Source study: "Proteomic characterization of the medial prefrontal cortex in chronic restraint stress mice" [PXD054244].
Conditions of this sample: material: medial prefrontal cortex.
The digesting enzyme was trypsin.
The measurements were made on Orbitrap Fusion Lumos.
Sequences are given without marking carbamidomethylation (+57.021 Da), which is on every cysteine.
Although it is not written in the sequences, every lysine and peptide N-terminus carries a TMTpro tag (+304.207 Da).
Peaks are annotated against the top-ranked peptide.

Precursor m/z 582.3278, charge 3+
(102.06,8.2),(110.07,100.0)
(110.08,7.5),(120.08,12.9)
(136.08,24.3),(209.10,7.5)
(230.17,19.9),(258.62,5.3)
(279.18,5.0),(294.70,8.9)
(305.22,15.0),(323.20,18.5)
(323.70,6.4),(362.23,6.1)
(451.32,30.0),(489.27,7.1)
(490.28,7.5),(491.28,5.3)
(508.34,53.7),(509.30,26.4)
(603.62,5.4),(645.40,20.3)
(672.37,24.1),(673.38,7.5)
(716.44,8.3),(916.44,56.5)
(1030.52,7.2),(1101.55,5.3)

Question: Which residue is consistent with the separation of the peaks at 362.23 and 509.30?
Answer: Delta = 147.07; match: phenylalanine (F) (residue mass 147.07).

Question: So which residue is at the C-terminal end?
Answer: Lysine, i.e. K.

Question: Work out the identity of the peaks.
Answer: 451.32 [y1 +K], 508.34 [y2 +G], 645.40 [y3 +H], 323.20 [y3 2+], 716.44 [y4 +A], 362.23 [b1 +G], 509.30 [b2 +F], 672.37 [b3 +Y], 916.44 [b5 +ED], 209.10 [AH internal], 102.06 [immonium E], 110.07 [immonium H], 120.08 [immonium F], 136.08 [immonium Y], 305.22 [tag ion]

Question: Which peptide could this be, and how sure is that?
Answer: GFYEDIAHGK
Probability: 90%